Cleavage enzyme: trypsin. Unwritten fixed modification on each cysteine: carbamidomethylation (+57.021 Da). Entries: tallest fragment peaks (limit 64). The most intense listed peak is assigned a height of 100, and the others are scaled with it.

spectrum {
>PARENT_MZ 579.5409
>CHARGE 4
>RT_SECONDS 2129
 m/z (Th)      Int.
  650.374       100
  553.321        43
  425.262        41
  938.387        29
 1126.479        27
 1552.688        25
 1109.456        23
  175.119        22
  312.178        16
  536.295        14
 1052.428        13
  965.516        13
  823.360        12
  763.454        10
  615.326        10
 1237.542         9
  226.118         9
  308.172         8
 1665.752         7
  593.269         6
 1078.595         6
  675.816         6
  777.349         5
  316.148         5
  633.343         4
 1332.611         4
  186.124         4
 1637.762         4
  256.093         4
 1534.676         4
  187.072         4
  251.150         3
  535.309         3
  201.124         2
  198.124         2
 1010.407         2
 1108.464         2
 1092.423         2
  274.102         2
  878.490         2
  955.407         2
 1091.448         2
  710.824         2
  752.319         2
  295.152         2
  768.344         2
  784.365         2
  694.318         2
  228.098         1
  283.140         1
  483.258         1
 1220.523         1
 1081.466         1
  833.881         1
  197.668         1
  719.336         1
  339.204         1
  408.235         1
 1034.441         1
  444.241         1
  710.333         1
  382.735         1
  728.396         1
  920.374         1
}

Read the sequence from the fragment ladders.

Converting the precursor at m/z 579.5409 (4+) to neutral mass gives 2314.134 Da.

y ions: C-terminus first, starting mass water plus a proton (19.018):
y1 175.119: +156.101 = R
y2 312.178: +137.059 = H
y3 425.262: +113.084 = L/I
y4 553.321: +128.059 = Q
y5 650.374: +97.053 = P
y6 763.454: +113.080 = L/I
y7 878.490: +115.036 = D
y8 965.516: +87.026 = S
y9 1078.595: +113.079 = L/I
Last y ion to MH+: 1236.55 = an open gap

b series (read from the N-terminus; start 1.007, a proton):
b 187.072: +186.065 = a gap that could be W, or A + D, or E + G
b 274.102: +87.030 = S
b 593.269: +319.167 = a gap that could be R + Y
b 694.318: +101.049 = T
b 823.360: +129.042 = E
b 938.387: +115.027 = D
b 1052.428: +114.041 = N
b 1109.456: +57.028 = G
b 1237.542: +128.086 = K
b 1552.688: +315.146 = an open gap

Combined: [gap 186.065]S[gap 319.167]TEDNGKLSDLPQLHR. These steps give only the mass of each gap. Any L could be I.

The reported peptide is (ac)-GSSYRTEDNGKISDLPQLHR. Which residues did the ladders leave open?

Gap 186.065 -> (ac)-GS (186.064)
Gap 319.167 -> YR (319.164)
The peptide's calculated mass is 2314.130 Da.

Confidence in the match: confident, 99%
Marked peaks: {"y1": 175.119, "int GK": 186.124, "b2": 187.072, "int PQ-CO": 198.124, "int IS": 201.124, "int PQ": 226.118, "int LH": 251.150, "b3-H2O": 256.093, "b3": 274.102, "y2-NH3": 295.152, "y2": 312.178, "int ISD": 316.148, "int LPQ": 339.204, "y3-NH3": 408.235, "y3": 425.262, "y8(2+)": 483.258, "y4-H2O": 535.309, "y4-NH3": 536.295, "y4": 553.321, "b5": 593.269, "y5-NH3": 633.343, "y5": 650.374, "b12(2+)": 675.816, "b6": 694.318, "b13-H2O(2+)": 710.333, "b13-NH3(2+)": 710.824, "b13(2+)": 719.336, "y6": 763.454, "b14-NH3(2+)": 768.344, "b7": 823.360, "y7": 878.490, "b8-H2O": 920.374, "b8": 938.387, "y8": 965.516, "b9": 1052.428, "y9": 1078.595, "b10-H2O": 1091.448, "b10-NH3": 1092.423, "b10": 1109.456, "b11-NH3": 1220.523, "b11": 1237.542, "b12-H2O": 1332.611, "b14-H2O": 1534.676, "b14": 1552.688, "b15": 1665.752}